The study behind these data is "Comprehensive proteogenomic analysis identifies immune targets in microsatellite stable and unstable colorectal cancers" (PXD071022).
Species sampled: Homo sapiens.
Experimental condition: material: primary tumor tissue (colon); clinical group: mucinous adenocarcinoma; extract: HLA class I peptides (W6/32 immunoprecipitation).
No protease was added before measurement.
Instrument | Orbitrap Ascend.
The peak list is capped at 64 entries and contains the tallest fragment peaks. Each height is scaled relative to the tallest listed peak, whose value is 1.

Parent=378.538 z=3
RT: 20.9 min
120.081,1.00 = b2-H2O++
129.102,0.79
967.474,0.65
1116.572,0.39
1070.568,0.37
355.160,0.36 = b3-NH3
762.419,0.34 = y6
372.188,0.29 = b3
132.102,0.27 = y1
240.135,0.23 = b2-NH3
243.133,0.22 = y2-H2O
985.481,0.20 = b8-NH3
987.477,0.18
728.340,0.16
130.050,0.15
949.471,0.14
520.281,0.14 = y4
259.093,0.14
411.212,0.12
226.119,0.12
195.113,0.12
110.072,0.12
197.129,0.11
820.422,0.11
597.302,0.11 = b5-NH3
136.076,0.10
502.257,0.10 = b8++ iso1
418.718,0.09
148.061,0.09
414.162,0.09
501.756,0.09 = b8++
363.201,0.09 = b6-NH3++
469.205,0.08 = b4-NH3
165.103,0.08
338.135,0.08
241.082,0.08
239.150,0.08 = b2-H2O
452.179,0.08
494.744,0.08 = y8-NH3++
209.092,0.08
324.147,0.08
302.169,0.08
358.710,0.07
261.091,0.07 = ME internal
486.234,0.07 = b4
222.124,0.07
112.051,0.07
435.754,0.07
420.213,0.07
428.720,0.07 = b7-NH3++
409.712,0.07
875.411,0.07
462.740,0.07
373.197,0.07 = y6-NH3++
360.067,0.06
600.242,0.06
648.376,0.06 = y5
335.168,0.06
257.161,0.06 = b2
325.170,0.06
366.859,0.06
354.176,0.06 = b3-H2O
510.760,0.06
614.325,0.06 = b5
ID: KQDNKKMEL (confidence 99%)
Calculated mass: 1132.5910 Da; Explained intensity: 43%; Bond coverage: 5 of 8; Protein match: Tyrosine-protein kinase JAK1 (JAK1, P23458); Residues: 386-394; Order not fixed by the main ion series: K1-Q2, K6-E8